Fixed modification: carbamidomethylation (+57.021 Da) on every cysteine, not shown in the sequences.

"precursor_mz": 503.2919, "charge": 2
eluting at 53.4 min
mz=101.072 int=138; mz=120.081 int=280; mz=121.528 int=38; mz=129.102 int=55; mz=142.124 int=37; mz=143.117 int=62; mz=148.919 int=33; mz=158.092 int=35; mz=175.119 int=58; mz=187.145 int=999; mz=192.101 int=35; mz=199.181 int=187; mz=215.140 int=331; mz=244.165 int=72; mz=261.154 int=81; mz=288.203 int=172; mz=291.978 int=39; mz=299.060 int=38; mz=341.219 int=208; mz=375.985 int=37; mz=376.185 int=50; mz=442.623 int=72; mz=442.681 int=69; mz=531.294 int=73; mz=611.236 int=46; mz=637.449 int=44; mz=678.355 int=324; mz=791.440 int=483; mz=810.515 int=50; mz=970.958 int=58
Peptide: TLLFNEIR
Probability: 99%
Next best: none close
Modifications: none | Calculated monoisotopic mass: 1004.5655 Da | Share of listed intensity explained: 66% | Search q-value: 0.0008 | Observed mass: 1004.569 Da | Stretches of unproven order: T1-L2, N5-E6
Peak labels: 175.119 y1+, 288.203 y2+, 531.294 y4+, 678.355 y5+, 791.440 y6+, 215.140 b2+, 158.092 y1-NH3+, 187.145 a2+, 120.081 immonium F

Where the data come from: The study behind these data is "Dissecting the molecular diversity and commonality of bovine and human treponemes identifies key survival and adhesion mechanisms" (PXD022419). The sample: material: cell pellet. Proteolysis: trypsin. Recorded on Q Exactive.